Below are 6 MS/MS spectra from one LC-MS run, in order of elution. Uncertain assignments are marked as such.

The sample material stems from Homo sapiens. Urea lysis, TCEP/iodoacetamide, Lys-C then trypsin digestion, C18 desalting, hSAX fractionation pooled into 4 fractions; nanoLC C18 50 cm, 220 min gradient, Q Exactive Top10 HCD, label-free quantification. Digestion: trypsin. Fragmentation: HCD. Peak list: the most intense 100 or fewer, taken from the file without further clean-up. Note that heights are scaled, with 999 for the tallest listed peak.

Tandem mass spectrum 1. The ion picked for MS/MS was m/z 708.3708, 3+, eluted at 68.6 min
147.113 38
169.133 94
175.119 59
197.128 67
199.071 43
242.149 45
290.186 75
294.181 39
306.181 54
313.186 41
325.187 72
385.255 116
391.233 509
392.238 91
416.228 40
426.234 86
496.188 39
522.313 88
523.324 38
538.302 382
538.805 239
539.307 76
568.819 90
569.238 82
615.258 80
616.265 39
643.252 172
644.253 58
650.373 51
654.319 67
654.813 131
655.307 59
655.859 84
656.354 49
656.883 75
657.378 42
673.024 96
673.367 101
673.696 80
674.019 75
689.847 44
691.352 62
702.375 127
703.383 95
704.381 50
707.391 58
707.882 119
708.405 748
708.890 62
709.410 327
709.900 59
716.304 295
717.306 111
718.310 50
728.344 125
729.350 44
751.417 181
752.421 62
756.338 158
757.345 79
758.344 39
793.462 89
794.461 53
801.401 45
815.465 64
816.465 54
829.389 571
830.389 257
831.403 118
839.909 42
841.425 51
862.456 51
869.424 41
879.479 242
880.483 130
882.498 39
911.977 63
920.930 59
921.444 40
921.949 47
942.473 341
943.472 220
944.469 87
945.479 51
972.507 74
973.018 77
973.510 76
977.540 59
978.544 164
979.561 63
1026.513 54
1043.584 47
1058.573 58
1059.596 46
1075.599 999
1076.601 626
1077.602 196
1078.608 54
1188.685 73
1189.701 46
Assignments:
y9: 1075.599
y9 13C: 1076.601
y9²⁺: 538.302
y7: 879.479
y9²⁺ 13C: 538.805
y9 13C2: 1077.602
y6: 751.417
y8: 978.544
y7 13C: 880.483
y3: 385.255
y4: 522.313
int(PVQT): 426.234
y9²⁺ 13C2: 539.307
y10: 1188.685
int(PVQ): 325.187
y6 13C: 752.421
int(PVQTQH): 691.352
y1: 175.119
y9-NH3: 1058.573
y9 13C3: 1078.608
y5: 650.373
y14²⁺: 862.456
Ranking:
* (+42.01)-M(+15.99)IPC(+57.02)DFLIPVQTQHPIR: 0.90
Modifications: acetylation on the N-terminus, oxidation on M1 and carbamidomethylation on C4
Chemical formula: C95H151N25O26S2
Monoisotopic mass: 2122.0704 Da

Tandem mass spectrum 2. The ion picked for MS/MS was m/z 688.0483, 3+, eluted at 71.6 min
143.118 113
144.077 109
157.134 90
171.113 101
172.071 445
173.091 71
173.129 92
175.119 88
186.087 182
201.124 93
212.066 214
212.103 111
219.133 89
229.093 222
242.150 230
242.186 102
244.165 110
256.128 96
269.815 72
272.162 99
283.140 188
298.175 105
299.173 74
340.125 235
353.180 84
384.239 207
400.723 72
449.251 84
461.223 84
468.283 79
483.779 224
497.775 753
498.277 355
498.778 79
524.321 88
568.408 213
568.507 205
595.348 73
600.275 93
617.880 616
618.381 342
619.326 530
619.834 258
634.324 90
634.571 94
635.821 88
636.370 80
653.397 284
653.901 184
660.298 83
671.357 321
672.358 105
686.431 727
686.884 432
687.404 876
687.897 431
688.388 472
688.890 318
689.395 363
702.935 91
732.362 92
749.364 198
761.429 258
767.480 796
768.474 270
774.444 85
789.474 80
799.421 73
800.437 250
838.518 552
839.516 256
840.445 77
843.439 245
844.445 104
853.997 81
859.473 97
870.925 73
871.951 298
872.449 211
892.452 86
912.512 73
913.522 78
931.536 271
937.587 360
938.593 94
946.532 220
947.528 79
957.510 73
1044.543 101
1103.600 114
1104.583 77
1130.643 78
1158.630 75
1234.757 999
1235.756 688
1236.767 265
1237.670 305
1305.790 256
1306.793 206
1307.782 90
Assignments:
y12: 1234.757
y7: 767.480
y12 13C: 1235.756
y12²⁺: 617.880
y8: 838.518
b1: 172.071
y9: 937.587
y12²⁺ 13C: 618.381
y13²⁺: 653.397
y12 13C2: 1236.767
y13: 1305.790
y8 13C: 839.516
b3-NH3: 340.125
int(AVA): 242.150
b2: 229.093
b2-NH3: 212.066
y7²⁺: 384.239
y13 13C: 1306.793
y13²⁺ 13C: 653.901
y2: 244.165
a1: 144.077
int(PSL): 298.175
int(TAV): 272.162
int(APS): 256.128
y9 13C: 938.593
y14²⁺: 702.935
int(PALNK): 524.321
int(PSLVA): 468.283
int(ALN): 299.173
Ranking:
* (+43.01)-QGQETAVAPSLVAPALNKPK: 0.99
Modifications: carbamylation on the N-terminus
Chemical formula: C90H152N26O29
Monoisotopic mass: 2061.1219 Da

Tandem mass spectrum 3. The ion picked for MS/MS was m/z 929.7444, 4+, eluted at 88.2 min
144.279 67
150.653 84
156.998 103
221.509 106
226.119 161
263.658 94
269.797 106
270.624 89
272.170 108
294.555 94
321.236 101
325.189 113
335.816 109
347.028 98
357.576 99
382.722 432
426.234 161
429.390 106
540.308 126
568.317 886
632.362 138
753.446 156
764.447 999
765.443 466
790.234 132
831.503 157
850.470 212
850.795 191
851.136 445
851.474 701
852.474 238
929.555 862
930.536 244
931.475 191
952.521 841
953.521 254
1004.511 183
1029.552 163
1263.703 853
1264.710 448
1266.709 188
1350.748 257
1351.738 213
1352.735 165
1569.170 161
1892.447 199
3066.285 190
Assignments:
y7: 764.447
y12: 1263.703
y9: 952.521
y12 13C: 1264.710
y7²⁺: 382.722
y13: 1350.748
y9 13C: 953.521
int(PQ): 226.119
y8²⁺: 426.234
y12²⁺: 632.362
b5: 540.308
int(PQV): 325.189
y2: 272.170
Ranking:
* EVTPILAQTQSSGPQTSTTPQVLSPTITSPPNALPR selected as M+1: 0.60

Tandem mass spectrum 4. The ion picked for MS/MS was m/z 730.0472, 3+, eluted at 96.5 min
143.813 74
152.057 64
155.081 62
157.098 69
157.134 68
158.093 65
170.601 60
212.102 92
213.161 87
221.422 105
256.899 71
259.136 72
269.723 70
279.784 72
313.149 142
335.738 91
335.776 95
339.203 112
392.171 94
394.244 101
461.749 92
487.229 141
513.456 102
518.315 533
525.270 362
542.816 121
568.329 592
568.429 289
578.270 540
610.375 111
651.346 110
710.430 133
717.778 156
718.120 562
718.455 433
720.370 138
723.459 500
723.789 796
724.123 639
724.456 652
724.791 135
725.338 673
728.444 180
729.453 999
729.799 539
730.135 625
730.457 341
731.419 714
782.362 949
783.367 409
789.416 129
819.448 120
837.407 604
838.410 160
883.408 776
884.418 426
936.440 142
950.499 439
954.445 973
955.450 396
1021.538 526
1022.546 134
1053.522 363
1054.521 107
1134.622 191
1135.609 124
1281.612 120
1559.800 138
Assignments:
y9: 954.445
y7: 782.362
y8: 883.408
y6: 725.338
y16-NH3²⁺: 837.407
y5: 578.270
b10: 1021.538
y8 13C: 884.418
y7 13C: 783.367
y9 13C: 955.450
y10: 1053.522
int(PQLAD): 525.270
b11: 1134.622
y9-H2O: 936.440
int(PNT): 313.149
b10 13C: 1022.546
y12: 1281.612
int(PQL): 339.203
int(PNTPQL): 651.346
y10 13C: 1054.521
y3: 392.171
int(PN): 212.102
int(IV): 213.161
a2: 157.134
y1-NH3: 158.093
Ranking:
* IAPNTPQLADIVATGFSVC(+57.02)GR selected as M+1: 0.90
Modifications: carbamidomethylation on C19
Chemical formula: C95H155N27O30S
Monoisotopic mass: 2186.1154 Da

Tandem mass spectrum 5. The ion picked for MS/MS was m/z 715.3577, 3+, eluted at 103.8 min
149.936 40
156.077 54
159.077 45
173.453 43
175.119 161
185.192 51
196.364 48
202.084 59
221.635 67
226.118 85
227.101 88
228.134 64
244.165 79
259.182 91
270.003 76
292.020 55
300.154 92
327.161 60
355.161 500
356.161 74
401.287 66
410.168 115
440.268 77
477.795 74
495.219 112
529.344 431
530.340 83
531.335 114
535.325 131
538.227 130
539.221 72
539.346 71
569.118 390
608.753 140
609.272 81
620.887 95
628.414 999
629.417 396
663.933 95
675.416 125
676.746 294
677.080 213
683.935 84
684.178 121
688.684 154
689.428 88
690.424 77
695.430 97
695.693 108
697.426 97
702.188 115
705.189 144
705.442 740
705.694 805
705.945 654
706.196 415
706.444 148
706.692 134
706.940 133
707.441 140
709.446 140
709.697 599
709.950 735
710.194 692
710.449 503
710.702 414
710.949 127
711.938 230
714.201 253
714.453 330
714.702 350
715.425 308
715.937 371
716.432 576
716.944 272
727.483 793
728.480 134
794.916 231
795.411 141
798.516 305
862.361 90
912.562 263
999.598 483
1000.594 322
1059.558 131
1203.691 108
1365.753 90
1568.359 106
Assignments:
y5: 628.414
y6: 727.483
int(PEQ): 355.161
y9: 999.598
y4: 529.344
y5 13C: 629.417
y9 13C: 1000.594
y7: 798.516
y8: 912.562
y14²⁺: 794.916
y1: 175.119
y14²⁺ 13C: 795.411
y6 13C: 728.480
b5-H2O: 538.227
b4-H2O: 410.168
y11: 1203.691
int(PEQ) 13C: 356.161
y3: 401.287
b2: 202.084
Ranking:
* (+43.01)-GTPEQPQC(+57.02)GFSNAVVQILR: 0.99
Modifications: carbamylation on the N-terminus and carbamidomethylation on C8
Chemical formula: C91H146N28O30S
Monoisotopic mass: 2143.0480 Da

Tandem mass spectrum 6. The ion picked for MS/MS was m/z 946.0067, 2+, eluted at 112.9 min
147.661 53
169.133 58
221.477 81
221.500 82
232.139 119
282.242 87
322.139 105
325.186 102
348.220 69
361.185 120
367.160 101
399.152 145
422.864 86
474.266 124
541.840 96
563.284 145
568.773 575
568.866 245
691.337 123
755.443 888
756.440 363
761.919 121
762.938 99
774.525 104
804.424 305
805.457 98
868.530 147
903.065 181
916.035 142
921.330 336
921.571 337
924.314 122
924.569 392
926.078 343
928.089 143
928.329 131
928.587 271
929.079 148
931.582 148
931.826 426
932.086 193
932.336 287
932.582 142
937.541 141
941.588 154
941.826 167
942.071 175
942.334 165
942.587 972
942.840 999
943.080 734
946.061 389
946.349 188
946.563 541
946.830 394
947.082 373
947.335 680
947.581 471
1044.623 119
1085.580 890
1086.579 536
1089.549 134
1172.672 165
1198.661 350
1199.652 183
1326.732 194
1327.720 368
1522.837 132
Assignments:
y10: 1085.580
y7: 755.443
y10 13C: 1086.579
y7 13C: 756.440
y11: 1198.661
y12: 1326.732
y8: 868.530
y14: 1522.837
y4: 474.266
y14²⁺: 761.919
y3: 361.185
y2: 232.139
int(PVQ): 325.186
Ranking:
* (+42.01)-QPTPVQLGC(+57.02)IPAILEGR: 0.99
Modifications: acetylation on the N-terminus and carbamidomethylation on C9
Chemical formula: C83H139N23O25S
Monoisotopic mass: 1890.0033 Da